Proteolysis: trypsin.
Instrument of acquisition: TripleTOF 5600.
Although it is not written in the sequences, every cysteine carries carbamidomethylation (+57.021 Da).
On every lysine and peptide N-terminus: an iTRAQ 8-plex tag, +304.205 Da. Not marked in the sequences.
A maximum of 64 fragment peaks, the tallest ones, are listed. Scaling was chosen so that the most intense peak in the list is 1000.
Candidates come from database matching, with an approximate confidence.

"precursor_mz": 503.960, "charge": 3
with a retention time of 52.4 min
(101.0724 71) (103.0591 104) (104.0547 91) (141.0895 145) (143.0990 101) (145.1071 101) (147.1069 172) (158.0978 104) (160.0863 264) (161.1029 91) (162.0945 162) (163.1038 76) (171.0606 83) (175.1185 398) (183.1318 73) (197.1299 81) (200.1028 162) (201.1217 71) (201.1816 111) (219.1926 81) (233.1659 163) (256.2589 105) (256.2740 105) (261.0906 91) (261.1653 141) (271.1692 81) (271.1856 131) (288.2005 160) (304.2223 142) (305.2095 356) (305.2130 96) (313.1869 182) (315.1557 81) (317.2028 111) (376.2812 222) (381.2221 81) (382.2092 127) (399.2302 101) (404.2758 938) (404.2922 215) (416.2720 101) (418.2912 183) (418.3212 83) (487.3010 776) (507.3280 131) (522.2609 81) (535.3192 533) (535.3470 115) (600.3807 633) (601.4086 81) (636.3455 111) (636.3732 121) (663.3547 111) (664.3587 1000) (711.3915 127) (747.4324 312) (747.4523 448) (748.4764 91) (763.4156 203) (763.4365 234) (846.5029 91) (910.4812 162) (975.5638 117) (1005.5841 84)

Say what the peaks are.
175.1185  y1
288.2005  y2
487.3010  y4
600.3807  y5
747.4523  y6
846.5029  y7
975.5638  y8
404.2758  b1
535.3192  b2
664.3587  b3
763.4365  b4
399.2302  y3-NH3
1005.5841  b6-H2O
376.2812  a1
507.3280  a2
636.3732  a3
200.1028  internal-AQ
261.0906  internal-ME
313.1869  internal-LAQ
104.0547  imm M
305.2130  intact tag

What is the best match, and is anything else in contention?
- VMEVFLAQLR [99%]

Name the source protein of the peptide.
GPI-anchor transamidase component PIGS (Pigs, Q6PD26), residues 385 to 394.

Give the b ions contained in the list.
b1, b2, b3 and b4.

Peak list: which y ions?
y1, y2, y4, y5, y6, y7 and y8.

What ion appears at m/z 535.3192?
m/z 535.3192 is b2: the first 2 residues (VM), charge 1+.